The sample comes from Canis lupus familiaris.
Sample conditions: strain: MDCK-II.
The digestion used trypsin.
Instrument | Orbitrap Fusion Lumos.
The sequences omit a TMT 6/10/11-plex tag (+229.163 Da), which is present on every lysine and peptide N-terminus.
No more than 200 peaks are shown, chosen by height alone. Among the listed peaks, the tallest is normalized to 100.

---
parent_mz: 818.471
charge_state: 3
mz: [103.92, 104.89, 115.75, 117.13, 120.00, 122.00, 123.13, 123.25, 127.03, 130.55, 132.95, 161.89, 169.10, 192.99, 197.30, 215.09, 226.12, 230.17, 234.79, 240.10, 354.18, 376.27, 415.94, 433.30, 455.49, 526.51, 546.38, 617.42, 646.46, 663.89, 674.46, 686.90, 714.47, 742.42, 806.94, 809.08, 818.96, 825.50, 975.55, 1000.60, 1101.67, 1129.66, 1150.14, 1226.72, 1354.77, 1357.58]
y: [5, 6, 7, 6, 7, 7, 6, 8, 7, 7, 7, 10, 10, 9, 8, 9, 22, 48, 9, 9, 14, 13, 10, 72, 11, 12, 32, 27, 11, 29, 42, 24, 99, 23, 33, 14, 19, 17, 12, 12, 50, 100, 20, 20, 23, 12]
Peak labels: internal PA 169.10, internal PQ 226.12, intact tag 230.17, internal PQQ 354.18, y1 376.27, y2 433.30, y3 546.38, y4 617.42, a2 646.46, b2 674.46, y5 714.47, a7 1101.67, b7 1129.66, b8 1226.72, b9 1354.77
Possible peptides:
- SKPATGEPQQEQPALGK, probability 0.99
Chemical formula: C99[13C]12H184N25[15N]3O33 | Calculated mass: 2452.3894 Da | Intensity explained: 61% | Backbone bonds with an ion: 9 of 16 | Precursor neutral mass: 2452.391 Da | Residues whose order the peaks leave open: S1-K2, P3-E7, Q10-Q12